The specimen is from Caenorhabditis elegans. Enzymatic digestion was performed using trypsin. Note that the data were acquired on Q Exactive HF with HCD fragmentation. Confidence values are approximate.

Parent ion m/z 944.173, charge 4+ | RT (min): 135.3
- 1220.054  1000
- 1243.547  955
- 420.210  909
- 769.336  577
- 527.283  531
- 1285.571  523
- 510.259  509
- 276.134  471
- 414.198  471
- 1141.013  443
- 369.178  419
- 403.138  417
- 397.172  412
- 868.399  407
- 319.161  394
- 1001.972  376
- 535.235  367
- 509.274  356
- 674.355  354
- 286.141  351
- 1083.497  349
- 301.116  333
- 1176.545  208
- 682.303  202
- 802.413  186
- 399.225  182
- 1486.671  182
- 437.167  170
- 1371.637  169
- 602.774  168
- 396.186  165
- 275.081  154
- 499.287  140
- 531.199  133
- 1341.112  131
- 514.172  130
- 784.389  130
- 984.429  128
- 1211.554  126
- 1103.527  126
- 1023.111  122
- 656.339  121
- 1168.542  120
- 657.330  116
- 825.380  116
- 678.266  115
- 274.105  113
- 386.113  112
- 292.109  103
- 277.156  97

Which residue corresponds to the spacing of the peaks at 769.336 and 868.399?
The separation is 99.063, consistent with valine (V) at residue mass 99.068.

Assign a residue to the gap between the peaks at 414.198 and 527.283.
The difference is 113.085, which corresponds to leucine or isoleucine (L/I), residue mass 113.084.

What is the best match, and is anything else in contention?
1) QDGLLFQC[Carbamidomethyl]NQMSADYLFQQDKPYDVSFDTGDK	0.99

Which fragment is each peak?
mz,ion
274.105,int SAD
275.081,int C[Carbamidomethyl]N
276.134,int FQ
277.156,int YL
286.141,int DGL
301.116,b3
319.161,y3
396.186,b4-H2O
397.172,b4-NH3
399.225,int DGLL
403.138,int QC[Carbamidomethyl]N
414.198,b4
420.210,y4
437.167,int SADY
499.287,a5
509.274,b5-H2O
510.259,b5-NH3
527.283,b5
531.199,int QC[Carbamidomethyl]NQ
535.235,y5
656.339,b6-H2O
657.330,b6-NH3
674.355,b6
682.303,y6
769.336,y7
784.389,b7-H2O
802.413,b7
868.399,y8
1001.972,y17++
1083.497,y18++
1141.013,y19++
1176.545,y20++
1220.054,y21++
1243.547,y11
1285.571,y22++
1371.637,y12
1486.671,y13

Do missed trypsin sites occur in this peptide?
No site was missed.